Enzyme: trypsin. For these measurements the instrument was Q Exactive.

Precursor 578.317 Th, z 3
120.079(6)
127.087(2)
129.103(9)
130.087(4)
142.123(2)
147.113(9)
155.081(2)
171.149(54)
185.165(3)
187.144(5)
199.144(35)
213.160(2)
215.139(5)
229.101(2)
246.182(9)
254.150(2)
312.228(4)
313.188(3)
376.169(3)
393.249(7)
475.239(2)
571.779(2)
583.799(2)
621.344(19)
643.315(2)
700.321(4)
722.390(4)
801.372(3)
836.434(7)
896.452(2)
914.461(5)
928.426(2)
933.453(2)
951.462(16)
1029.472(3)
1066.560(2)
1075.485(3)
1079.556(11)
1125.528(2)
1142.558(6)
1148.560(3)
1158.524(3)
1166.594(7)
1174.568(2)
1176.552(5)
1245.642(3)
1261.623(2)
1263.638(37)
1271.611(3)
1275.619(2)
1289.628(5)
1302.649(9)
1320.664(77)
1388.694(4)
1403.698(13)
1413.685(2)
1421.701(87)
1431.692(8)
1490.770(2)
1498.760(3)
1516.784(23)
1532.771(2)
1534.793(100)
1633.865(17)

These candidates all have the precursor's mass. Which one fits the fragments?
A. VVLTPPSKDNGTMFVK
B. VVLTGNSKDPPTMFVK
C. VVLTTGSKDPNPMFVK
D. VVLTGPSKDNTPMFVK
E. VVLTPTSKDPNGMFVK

D, peptide VVLTGPSKDNTPMFVK.

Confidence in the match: 0.99
Assignments:
| m/z | ion |
|---|---|
| 120.079 | Imm-F |
| 127.087 | internal GP-CO |
| 129.103 | y1-H2O |
| 130.087 | y1-NH3 |
| 147.113 | y1 |
| 155.081 | internal GP |
| 171.149 | a2 |
| 185.165 | internal VL-CO |
| 187.144 | internal LT-CO |
| 199.144 | b2 |
| 213.160 | internal VL |
| 215.139 | internal LT |
| 229.101 | internal PM |
| 246.182 | y2 |
| 312.228 | b3 |
| 313.188 | internal PSK |
| 376.169 | internal PMF |
| 393.249 | y3 |
| 475.239 | internal PMFV |
| 583.799 | y10++ |
| 621.344 | y5 |
| 722.390 | y6 |
| 836.434 | y7 |
| 933.453 | y8-H2O |
| 951.462 | y8 |
| 1079.556 | y9 |
| 1166.594 | y10 |
| 1245.642 | y11-H2O |
| 1263.638 | y11 |
| 1302.649 | y12-H2O |
| 1320.664 | y12 |
| 1403.698 | y13-H2O |
| 1421.701 | y13 |
| 1516.784 | y14-H2O |
| 1534.793 | y14 |
| 1633.865 | y15 |